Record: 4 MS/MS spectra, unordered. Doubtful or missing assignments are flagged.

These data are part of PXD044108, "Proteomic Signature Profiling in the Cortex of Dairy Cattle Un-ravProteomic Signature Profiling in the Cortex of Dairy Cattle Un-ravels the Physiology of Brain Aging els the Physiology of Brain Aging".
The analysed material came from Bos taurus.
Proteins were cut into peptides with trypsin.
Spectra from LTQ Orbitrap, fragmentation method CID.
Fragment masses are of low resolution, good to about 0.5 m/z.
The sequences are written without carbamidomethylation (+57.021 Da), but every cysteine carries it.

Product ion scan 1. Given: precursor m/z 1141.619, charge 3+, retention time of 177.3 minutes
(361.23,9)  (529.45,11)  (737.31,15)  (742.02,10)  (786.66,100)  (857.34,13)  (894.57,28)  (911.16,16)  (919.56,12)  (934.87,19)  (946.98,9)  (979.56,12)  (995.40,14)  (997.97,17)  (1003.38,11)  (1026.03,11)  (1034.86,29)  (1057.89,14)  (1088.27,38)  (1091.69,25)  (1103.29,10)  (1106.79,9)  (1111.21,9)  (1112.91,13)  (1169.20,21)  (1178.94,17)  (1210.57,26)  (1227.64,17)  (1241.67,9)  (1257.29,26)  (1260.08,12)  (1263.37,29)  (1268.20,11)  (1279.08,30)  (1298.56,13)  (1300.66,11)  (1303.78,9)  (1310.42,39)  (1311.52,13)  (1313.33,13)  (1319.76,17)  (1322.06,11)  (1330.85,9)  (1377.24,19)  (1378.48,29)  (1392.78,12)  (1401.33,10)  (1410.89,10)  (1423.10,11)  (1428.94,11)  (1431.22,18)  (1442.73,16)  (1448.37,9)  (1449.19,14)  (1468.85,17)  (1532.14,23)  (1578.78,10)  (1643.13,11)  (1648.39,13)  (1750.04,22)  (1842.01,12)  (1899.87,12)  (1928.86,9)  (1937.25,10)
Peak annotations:
y(7) 786.66
b(27)-H2O(2+) 1310.42
y(20)(2+) 1034.86
y(21)(2+) 1091.69
b(31)(2+) 1532.14
b(15) 1468.85
y(12)-H2O or y(24)(2+) 1227.64
b(19)(2+) 911.16
b(9) 857.34
b(13) 1241.67
y(3) 361.23
Top candidate: EATTLANGVLASLNLPAAIEDLSGDTVPQSILTK - 0.60

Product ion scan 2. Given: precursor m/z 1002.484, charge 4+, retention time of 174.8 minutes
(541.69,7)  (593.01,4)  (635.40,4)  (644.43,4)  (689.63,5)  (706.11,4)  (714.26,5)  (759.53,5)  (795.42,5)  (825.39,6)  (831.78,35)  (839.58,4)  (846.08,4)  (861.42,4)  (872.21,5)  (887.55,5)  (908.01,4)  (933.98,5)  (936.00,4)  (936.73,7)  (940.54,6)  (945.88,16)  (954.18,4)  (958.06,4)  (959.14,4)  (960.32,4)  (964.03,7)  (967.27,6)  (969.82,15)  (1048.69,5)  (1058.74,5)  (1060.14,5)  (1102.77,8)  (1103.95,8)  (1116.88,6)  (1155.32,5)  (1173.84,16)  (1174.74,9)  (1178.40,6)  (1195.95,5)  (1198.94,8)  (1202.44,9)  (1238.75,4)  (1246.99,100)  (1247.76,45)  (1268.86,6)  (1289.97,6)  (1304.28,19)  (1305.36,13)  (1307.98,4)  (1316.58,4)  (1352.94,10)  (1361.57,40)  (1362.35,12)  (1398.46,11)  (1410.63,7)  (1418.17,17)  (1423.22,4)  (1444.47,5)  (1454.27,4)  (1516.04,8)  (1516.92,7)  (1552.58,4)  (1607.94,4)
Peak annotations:
y(20)(2+) 1246.99
y(22)(2+) 1361.57
y(20)(3+) 831.78
y(21)(2+) 1304.28
b(12) 1173.84
y(23)(3+) 945.88
b(12) isotope 1174.74
b(15) 1516.04
b(11) 1102.77
b(15) isotope 1516.92
y(15)(2+) 954.18
b(24)(2+) 1316.58
y(6) 644.43
Top candidate: AAFNSGKVDIVAINDPFIDLHYMVYMFQYDSTHGK - 0.90

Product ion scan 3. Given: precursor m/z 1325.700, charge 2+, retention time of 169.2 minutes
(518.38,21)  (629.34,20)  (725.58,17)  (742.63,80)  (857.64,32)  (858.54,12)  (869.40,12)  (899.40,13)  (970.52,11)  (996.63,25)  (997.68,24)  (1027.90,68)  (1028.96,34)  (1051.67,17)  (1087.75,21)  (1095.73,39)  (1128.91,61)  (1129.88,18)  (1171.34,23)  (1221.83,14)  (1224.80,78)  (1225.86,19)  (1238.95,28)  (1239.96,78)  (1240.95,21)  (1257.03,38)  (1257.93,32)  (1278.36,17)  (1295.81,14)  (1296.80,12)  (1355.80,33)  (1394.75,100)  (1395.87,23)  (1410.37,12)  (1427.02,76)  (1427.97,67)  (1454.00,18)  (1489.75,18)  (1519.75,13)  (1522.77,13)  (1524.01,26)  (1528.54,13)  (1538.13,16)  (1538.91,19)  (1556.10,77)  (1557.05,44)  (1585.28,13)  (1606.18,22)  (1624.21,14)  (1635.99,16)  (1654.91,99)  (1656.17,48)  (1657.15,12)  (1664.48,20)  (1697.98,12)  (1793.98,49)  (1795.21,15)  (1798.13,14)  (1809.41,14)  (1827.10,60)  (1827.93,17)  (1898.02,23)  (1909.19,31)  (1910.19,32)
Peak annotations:
b(14) 1394.75
y(15) 1654.91
y(6) 742.63
b(12) 1224.80
y(14) 1556.10
y(13) 1427.02
y(9) 1027.90
y(13) isotope 1427.97
y(10) 1128.91
y(17) 1827.10
b(18) 1793.98
y(14) isotope 1557.05
b(11) 1095.73
y(11) 1257.03
y(9) isotope 1028.96
y(12) 1355.80
b(19) isotope 1910.19
y(7) 857.64
y(11) isotope 1257.93
b(19) 1909.19
y(11)-H2O or b(24)(2+) 1238.95
b(10) 996.63
b(14) isotope 1395.87
y(18) 1898.02
b(5)-H2O 518.38
y(5) 629.34
b(12) isotope 1225.86
y(10) isotope 1129.88
y(17) isotope 1827.93
a(7) or y(6)-NH3 725.58
y(14)-H2O 1538.13
b(13) 1295.81
y(23)(2+) 1221.83
b(15) 1522.77
b(13) isotope 1296.80
y(7) isotope 858.54
y(8) 970.52
Top candidate: AHITLGCAGDVEAVQTGIDLLEIVR - 0.99
Protein match: 2',3'-cyclic-nucleotide 3'-phosphodiesterase (CNP, P06623)

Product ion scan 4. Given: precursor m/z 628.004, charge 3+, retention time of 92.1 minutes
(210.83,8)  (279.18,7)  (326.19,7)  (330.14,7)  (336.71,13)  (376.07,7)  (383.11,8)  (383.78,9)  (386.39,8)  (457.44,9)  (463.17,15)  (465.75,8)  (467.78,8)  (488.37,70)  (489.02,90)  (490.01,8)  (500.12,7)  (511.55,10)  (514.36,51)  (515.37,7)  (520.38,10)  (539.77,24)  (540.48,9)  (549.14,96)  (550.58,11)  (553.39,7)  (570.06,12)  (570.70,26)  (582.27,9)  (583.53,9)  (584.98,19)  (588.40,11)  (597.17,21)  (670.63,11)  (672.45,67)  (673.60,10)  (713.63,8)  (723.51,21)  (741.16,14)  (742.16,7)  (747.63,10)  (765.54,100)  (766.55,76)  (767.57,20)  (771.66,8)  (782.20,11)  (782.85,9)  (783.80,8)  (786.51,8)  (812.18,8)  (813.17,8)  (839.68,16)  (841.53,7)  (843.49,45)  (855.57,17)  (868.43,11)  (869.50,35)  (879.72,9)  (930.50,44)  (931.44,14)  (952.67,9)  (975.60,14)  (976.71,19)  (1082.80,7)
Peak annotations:
b(7)-NH3 765.54
b(11)(2+) 549.14
y(6) 672.45
y(8) 843.49
y(9) 930.50
b(8) 839.68
y(9) isotope 931.44
y(6)(2+) 336.71
b(17)(2+) 868.43
y(6) isotope 673.60
b(10)(2+) 520.38
b(10)-H2O(2+) 511.55
b(15)(2+) 747.63
b(4) 457.44
b(9) 952.67
y(7) 786.51
y(14)(2+) 713.63
y(16)-H2O(2+) 812.18
y(9)(2+) 465.75
b(3)-NH3 326.19
Top candidate: LKTNPVEGLSGNPADLEK - 0.99
Protein match: Plasma membrane calcium-transporting ATPase 4 (ATP2B4, D3K0R6)